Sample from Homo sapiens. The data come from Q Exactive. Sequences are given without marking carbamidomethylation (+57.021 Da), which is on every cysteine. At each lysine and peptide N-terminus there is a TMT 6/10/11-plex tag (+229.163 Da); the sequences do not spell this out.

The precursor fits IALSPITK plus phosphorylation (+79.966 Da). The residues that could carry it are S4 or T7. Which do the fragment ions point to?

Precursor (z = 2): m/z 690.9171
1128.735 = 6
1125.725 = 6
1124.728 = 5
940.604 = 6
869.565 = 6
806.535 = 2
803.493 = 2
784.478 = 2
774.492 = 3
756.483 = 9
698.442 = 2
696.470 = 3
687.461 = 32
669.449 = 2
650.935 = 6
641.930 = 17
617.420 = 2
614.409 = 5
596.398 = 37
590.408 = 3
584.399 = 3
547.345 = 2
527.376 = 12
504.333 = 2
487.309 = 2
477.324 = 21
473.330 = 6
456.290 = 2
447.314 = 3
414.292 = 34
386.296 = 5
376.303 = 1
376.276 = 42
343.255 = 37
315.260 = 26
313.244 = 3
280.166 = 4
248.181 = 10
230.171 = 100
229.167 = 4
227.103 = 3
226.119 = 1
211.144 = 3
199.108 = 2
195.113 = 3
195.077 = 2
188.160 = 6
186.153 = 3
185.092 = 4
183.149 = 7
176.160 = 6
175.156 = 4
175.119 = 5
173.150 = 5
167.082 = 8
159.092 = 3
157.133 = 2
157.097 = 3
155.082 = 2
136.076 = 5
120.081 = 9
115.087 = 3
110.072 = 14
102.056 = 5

When tested against y2 at 477.324, y3 at 590.408 and y4 at 687.461, the placement at S4 holds and the placement at T7 does not. Answer: S4 (IALS(+79.97)PITK).

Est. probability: 0.99
Fragment matches:
internal PI-28: 183.149
internal PI: 211.144
cleaved tag: 230.171
a1: 315.260
b1: 343.255
y1: 376.276
a2: 386.296
b2: 414.292
y2: 477.324
b3: 527.376
y3: 590.408
b4-98: 596.398
p-98^2+: 641.930
y4-18: 669.449
y4: 687.461
y5-98: 756.483
b6-98: 806.535
y6-98: 869.565
y7-98: 940.604